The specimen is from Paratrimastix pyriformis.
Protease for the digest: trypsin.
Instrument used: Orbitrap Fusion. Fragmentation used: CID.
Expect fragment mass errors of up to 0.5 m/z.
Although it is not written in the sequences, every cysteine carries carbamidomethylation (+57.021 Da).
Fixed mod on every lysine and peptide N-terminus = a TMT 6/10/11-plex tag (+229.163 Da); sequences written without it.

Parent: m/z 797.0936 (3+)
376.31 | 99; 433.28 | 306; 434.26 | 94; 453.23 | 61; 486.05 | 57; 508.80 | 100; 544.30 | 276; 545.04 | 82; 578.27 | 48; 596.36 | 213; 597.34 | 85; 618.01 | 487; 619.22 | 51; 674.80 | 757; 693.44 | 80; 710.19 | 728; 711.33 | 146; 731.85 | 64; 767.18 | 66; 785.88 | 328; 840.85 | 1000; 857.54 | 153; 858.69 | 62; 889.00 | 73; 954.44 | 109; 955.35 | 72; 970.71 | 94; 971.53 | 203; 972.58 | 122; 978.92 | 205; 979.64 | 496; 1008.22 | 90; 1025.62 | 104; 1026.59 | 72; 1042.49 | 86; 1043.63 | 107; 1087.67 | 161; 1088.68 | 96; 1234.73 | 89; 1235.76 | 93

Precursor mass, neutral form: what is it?
(m/z − 1.00728) × 3 = 2388.259 Da.

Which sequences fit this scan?
ILADQMDAFLANFNYGK (high)

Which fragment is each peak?
376.31: y1
433.28: y2
434.26: y2 13C
508.80: b7^2
544.30: b8^2
596.36: y3
597.34: y3 13C
618.01: b9^2
674.80: b10^2
693.44: y4-NH3
710.19: b11^2
767.18: b12^2
840.85: b13^2
857.54: y5
858.69: y5 13C
954.44: y6-NH3
955.35: y6-NH3 13C
971.53: y6
972.58: y6 13C
978.92: b15^2
1025.62: y7-NH3
1026.59: y7-NH3 13C
1042.49: y7
1087.67: b8
1088.68: b8 13C
1234.73: b9

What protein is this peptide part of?
E3 ubiquitin-protein ligase (PAPYR_5673, A0ABQ8UGX6), residues 2612 to 2628.

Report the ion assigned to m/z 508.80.
For m/z 508.80, the assignment is b7^2: the first 7 residues (ILADQMD), charge 2+.